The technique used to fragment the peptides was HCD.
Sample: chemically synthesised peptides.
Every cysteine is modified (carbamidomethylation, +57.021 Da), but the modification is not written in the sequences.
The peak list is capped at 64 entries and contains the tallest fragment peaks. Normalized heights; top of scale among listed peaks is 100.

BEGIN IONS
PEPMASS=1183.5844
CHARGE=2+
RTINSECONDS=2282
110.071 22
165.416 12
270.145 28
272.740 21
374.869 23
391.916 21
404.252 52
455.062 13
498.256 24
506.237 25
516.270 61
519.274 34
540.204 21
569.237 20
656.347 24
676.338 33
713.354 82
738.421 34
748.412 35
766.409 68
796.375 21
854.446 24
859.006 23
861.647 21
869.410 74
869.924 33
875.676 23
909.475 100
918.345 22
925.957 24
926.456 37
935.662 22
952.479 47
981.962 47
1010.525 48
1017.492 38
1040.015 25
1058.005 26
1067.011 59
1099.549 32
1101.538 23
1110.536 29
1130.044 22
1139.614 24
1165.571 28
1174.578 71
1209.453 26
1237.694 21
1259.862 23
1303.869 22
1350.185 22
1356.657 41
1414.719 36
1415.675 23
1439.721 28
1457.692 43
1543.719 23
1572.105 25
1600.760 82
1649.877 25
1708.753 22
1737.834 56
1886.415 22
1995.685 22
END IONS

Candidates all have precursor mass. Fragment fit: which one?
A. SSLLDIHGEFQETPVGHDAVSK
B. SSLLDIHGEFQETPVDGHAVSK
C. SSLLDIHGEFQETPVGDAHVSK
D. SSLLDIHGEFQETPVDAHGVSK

Choice A, SSLLDIHGEFQETPVGHDAVSK. b and y ions matched to peaks: 23 for A, 21 for B, 20 for C and 19 for D.

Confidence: 99%
Fragment assignments:
ion	m/z
y9+	909.475
y7+	713.354
y15+	1600.760
y16++	869.410
parent-H2O++	1174.578
b7+	766.409
b5+	516.270
b20++	1067.011
y16+	1737.834
y4+	404.252
y10+	1010.525
b9+	952.479
b18++	981.962
b13+	1457.692
b12+	1356.657
b19++	1017.492
y17++ isotope	926.456
y13+	1414.719
b7-H2O+	748.412
y5+	519.274
a7+	738.421
b10+	1099.549
b21++	1110.536
b3-H2O+	270.145
b20-H2O++	1058.005
PVGHD internal	506.237
y19++	1040.015
y6+	656.347
b5-H2O+	498.256
y17++	925.957
b21-H2O++	1101.538
y14+	1543.719
imm. H	110.071